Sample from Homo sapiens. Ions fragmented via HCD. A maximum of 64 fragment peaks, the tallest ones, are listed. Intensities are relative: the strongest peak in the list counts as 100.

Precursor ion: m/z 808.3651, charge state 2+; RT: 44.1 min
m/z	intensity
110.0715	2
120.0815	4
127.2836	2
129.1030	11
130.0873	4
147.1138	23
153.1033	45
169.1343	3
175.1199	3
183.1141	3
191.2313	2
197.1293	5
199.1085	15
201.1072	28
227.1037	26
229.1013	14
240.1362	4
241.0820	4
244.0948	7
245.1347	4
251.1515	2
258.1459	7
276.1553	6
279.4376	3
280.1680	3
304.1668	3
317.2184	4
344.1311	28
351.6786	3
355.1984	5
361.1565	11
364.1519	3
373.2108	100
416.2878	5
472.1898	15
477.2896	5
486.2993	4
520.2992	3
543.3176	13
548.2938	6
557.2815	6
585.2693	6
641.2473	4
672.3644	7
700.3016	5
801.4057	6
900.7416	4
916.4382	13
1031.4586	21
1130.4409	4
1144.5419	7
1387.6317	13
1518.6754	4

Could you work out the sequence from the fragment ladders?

For precursor m/z 808.3651 and charge 2+: neutral mass 1614.716 Da.

The y ladder begins at 19.018 (water plus a proton) and is read from the C-terminus:
y1 147.1138: +128.0960 = K
y2 276.1553: +129.0415 = E
y3 373.2108: +97.0555 = P
y4 486.2993: +113.0885 = L/I
y5 543.3176: +57.0183 = G
y6 672.3644: +129.0468 = E
y7 801.4057: +129.0413 = E
y8 916.4382: +115.0325 = D
y9 1031.4586: +115.0204 = D
y10 1144.5419: +113.0833 = L/I
y12 1387.6317: +243.0898 = a gap, perhaps D + Q, or E + N, or G + W
y13 1518.6754: +131.0437 = M
End of the y ladder to MH+: 97.05 = P

b series, N-terminal end first, starting from the mass of a proton (1.007):
b2 229.1013: +228.0940 = a gap, perhaps D + L/I, or E + V, or M + P, or N + N
b3 344.1311: +115.0298 = D
b4 472.1898: +128.0587 = Q
b5 585.2693: +113.0795 = L/I
b6 700.3016: +115.0323 = D
b ion 1130.4409: +430.1393 = an unread stretch

The spectrum is assigned to PMDQLDDEEGLPEK, calculated mass 1614.708 Da. The masses do not tell L from I, so that choice is not read from the ladders.

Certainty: confident
Peak labels: 129.1030 -> y1-H2O+ | 130.0873 -> y1-NH3+ | 147.1138 -> y1+ | 199.1085 -> internal PE-CO | 201.1072 -> a2+ | 227.1037 -> internal PE | 229.1013 -> b2+ | 244.0948 -> internal DQ | 258.1459 -> y2-H2O+ | 276.1553 -> y2+ | 344.1311 -> b3+ | 355.1984 -> y3-H2O+ | 373.2108 -> y3+ | 472.1898 -> b4+ | 486.2993 -> y4+ | 543.3176 -> y5+ | 557.2815 -> a5+ | 585.2693 -> b5+ | 672.3644 -> y6+ | 700.3016 -> b6+ | 801.4057 -> y7+ | 916.4382 -> y8+ | 1031.4586 -> y9+ | 1130.4409 -> b10+ | 1144.5419 -> y10+ | 1387.6317 -> y12+ | 1518.6754 -> y13+